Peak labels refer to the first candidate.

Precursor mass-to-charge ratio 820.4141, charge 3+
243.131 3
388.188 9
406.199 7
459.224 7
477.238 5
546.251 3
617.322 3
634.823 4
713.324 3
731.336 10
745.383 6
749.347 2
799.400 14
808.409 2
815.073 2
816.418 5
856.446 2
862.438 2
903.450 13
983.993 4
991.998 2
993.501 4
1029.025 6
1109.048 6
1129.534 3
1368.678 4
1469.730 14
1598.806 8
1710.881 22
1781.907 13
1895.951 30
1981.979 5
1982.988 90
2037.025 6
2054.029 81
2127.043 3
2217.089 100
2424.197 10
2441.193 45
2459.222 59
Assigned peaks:
mz,ion
617.322,y6
745.383,y7 +Q
816.418,y8 +A
903.450,y9 +S
1368.678,y13
1469.730,y14 +T
799.400,y15^2 +Q
1710.881,y16 +L
1781.907,y17 +A
1895.951,y18 +N
1982.988,y19 +S
991.998,y19^2
2054.029,y20 +A
2217.089,y21 +Y
1109.048,y21^2
243.131,b2 +EL
406.199,b3 +Y
477.238,b4 +A
749.347,b7 +SNA
862.438,b8 +L
2127.043,b20
2037.025,y20-NH3
388.188,b3-H2O
459.224,b4-H2O
546.251,b5-H2O
731.336,b7-H2O
2459.222,precursor
Putative peptide: ELYASNALQTTHNLSAQGNLGEK
Match confidence: very high, 99%
Theoretical neutral mass: 2458.2088 Da
Error: +4.7 ppm
Intensity explained: 84%
Cleavages seen: 14 of 22
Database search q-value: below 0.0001
Precursor neutral mass: 2458.220 Da

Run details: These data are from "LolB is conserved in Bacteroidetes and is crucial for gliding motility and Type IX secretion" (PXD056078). Sample origin: Flavobacterium johnsoniae. The peptides come from proteins digested with trypsin. These spectra were measured on timsTOF Pro.